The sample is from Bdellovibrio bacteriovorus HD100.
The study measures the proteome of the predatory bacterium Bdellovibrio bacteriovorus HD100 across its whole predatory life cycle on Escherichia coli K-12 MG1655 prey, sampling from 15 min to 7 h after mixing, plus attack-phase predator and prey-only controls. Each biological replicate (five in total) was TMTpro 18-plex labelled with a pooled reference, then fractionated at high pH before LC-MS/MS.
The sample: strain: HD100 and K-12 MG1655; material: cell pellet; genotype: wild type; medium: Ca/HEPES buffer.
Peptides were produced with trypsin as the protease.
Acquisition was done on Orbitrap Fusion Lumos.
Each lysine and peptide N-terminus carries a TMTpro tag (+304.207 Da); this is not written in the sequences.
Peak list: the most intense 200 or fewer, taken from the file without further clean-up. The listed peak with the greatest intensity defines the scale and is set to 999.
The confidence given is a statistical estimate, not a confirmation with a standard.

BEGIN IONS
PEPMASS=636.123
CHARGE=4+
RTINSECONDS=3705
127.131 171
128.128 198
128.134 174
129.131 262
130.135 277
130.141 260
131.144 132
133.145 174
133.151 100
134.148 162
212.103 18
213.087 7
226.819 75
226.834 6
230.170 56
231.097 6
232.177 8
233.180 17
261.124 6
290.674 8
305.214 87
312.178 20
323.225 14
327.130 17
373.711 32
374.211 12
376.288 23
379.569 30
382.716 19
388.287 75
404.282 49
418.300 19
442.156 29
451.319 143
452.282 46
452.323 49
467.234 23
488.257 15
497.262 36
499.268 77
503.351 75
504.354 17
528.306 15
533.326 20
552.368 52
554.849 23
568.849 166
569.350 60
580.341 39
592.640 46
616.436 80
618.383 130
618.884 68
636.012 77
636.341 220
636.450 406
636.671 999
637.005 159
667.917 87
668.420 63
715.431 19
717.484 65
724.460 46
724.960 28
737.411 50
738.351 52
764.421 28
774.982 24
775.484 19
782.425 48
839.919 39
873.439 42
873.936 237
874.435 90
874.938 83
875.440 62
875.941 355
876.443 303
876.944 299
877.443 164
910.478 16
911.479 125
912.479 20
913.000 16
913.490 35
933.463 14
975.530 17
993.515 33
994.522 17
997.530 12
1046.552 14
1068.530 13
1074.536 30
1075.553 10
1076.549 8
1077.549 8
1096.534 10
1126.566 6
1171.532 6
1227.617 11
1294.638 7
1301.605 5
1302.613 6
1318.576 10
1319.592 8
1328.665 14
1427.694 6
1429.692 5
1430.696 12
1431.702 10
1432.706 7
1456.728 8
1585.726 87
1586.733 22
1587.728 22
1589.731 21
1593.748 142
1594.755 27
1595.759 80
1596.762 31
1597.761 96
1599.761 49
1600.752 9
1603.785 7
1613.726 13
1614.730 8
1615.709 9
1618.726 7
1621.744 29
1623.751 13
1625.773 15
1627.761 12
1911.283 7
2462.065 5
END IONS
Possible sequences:
  IDGNKVVLTPNDDTK: confident, 99%
Elemental formula: C93[13C]21H192N22[15N]6O35
Calculated mass: 2540.4632 Da
Cleavages seen: 10 of 14
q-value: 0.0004
Protein match: Large ribosomal subunit protein uL6 (rplF, Q6MJ27)
Organism: Bdellovibrio bacteriovorus
Neutral mass: 2540.463 Da
Peak assignments: tag reporter = 127.131, tag reporter = 128.128, tag reporter = 128.134, tag reporter = 129.131, tag reporter = 130.135, tag reporter = 130.141, tag reporter = 131.144, tag reporter = 133.145, tag reporter = 133.151, tag reporter = 134.148, cleaved tag = 305.214, internal-PND = 327.130, b1 = 418.300, internal-PNDD = 442.156, y1 = 451.319, y1 M+1 = 452.323, y6-H2O++ = 488.257, y6++ = 497.262, b2 = 533.326, y2 = 552.368, b5++ = 568.849, b5++ M+1 = 569.350, b6++ = 618.383, b6++ M+1 = 618.884, b7++ = 667.917, b7++ M+1 = 668.420, b8++ = 724.460, b8++ M+1 = 724.960, b9++ = 774.982, b9++ M+1 = 775.484, y4 = 782.425, y6 = 993.515, y6 M+1 = 994.522